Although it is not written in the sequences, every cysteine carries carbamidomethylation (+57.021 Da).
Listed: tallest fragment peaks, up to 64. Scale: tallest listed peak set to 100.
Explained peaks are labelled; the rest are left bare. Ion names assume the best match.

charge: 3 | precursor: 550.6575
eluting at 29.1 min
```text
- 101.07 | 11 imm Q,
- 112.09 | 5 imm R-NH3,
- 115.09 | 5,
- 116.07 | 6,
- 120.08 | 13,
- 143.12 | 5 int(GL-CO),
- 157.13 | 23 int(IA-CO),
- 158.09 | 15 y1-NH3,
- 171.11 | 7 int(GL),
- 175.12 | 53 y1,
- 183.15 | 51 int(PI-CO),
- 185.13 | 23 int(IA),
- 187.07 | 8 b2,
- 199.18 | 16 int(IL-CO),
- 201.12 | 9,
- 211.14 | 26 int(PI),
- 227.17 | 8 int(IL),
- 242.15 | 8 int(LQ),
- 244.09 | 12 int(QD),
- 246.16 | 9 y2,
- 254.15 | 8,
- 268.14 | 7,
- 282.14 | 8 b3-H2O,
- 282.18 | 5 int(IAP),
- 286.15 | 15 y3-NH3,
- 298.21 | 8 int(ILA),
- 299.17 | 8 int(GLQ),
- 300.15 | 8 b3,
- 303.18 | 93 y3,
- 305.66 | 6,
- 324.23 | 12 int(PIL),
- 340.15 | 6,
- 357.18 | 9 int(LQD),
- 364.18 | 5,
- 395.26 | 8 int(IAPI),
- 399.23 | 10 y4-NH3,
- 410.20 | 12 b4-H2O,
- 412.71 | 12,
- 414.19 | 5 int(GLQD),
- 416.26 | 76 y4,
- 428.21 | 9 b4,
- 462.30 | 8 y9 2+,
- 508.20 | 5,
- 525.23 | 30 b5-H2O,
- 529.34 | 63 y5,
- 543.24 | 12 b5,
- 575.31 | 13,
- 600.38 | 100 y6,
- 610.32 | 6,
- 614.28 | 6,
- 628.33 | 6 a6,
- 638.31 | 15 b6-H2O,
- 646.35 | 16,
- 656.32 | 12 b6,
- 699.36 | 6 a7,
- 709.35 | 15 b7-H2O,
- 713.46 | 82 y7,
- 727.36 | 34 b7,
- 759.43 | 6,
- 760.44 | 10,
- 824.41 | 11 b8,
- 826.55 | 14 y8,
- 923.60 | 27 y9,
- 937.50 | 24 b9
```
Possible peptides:
1) EGLQDIAPILALLGAR (prob. 0.99)
Chemical formula: C74H128N20O22
Theoretical neutral mass: 1648.9512 Da
Matched intensity: 88%
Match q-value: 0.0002
Residues the ladder does not order: E1-G2

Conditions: Proteins were subjected to digestion with trypsin. Tandem mass spectra were obtained on Q Exactive HF by means of HCD fragmentation.